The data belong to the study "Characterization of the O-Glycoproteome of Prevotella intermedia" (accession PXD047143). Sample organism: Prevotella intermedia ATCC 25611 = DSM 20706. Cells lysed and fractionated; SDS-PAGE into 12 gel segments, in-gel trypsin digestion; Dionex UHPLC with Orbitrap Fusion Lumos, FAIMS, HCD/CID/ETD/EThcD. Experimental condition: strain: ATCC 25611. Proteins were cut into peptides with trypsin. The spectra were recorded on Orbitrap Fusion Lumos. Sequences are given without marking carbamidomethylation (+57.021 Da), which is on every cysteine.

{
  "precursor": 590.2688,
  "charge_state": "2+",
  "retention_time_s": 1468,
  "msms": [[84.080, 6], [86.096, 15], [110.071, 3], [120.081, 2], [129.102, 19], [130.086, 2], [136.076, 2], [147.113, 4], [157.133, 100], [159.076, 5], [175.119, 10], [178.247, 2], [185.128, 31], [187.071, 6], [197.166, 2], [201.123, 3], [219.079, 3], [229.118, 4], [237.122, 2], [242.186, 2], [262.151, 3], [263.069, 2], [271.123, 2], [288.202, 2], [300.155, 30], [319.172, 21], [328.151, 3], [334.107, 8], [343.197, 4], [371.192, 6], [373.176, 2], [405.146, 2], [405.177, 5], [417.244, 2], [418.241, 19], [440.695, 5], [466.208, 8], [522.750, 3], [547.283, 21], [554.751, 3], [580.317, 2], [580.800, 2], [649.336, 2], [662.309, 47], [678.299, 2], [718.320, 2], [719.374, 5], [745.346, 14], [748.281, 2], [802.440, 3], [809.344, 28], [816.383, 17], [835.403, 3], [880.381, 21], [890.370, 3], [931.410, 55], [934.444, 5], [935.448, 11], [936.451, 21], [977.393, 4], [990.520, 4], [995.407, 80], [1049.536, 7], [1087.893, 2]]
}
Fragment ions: 175.119 y1, 262.151 y2, 319.172 y3, 418.241 y4, 547.283 y5, 662.309 y6, 809.344 y7, 405.177 y7^2+, 880.381 y8, 440.695 y8^2+, 995.407 y9, 554.751 y10^2+, 185.128 b2, 300.155 b3, 371.192 b4, 745.346 y7-64, 373.176 y7-64^2+, 816.383 y8-64, 931.410 y9-64, 977.393 y9-18, 522.750 y10-64^2+, 157.133 a2, 343.197 a4, 159.076 int. DA-28, 187.071 int. DA, 201.123 int. ID-28, 219.079 int. AM(+15.99), 229.118 int. ID, 263.069 int. M(+15.99)D, 334.107 int. DAM(+15.99), 86.096 Imm-L/I
Ranking:
- AIDAM(+15.99)DEVGSR: 0.99
Mods: oxidation on M5
Calculated mass: 1178.5238 Da
Intensity explained: 80%
Bond coverage: 10 of 10
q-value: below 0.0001
Precursor neutral mass: 1178.523 Da